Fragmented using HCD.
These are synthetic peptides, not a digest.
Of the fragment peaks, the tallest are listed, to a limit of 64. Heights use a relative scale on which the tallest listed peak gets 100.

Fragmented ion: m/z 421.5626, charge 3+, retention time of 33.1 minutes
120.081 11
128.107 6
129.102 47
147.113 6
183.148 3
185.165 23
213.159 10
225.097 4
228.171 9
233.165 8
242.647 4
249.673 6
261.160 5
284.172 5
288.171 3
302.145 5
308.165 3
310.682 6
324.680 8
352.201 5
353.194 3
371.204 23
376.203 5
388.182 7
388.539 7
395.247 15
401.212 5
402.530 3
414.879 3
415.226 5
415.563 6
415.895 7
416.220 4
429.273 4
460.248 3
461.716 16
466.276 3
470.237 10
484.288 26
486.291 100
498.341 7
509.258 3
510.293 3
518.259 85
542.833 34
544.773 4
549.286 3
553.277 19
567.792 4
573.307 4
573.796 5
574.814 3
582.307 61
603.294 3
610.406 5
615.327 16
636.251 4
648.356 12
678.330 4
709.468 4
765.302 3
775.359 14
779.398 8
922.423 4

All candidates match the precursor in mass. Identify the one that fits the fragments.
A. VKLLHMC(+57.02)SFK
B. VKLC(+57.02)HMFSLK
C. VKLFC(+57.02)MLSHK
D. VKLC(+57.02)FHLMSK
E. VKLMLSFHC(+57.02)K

C: VKLFC(+57.02)MLSHK. Counting the matched b and y ions gives 6 for A, 6 for B, 17 for C, 10 for D and 6 for E.

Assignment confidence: 99%
Fragment annotation: y8 2+ = 518.26, y9 2+ = 582.31, y1-H2O = 129.10, y4 = 484.29, y3 = 371.20, y5 = 615.33, y7 2+ = 461.72, y6 = 775.36, b5 = 648.36, imm(F) = 120.08, b2 = 228.17, internal-LF-CO = 233.17, b5 2+ = 324.68, b6 = 779.40, p-H2O 3+ iso1 = 415.90, y9 3+ = 388.54, y6 2+ = 388.18, p-H2O 3+ = 415.56, y1 = 147.11, y9-NH3 2+ = 573.80, y2 = 284.17, internal-LF = 261.16, y9-H2O 2+ = 573.31, y7 = 922.42, y4 2+ = 242.65, internal-SH = 225.10, internal-KLFC(+57.02) = 549.29, y4-H2O = 466.28, y5 2+ = 308.17, y3-H2O = 353.19, y8-H2O 2+ = 509.26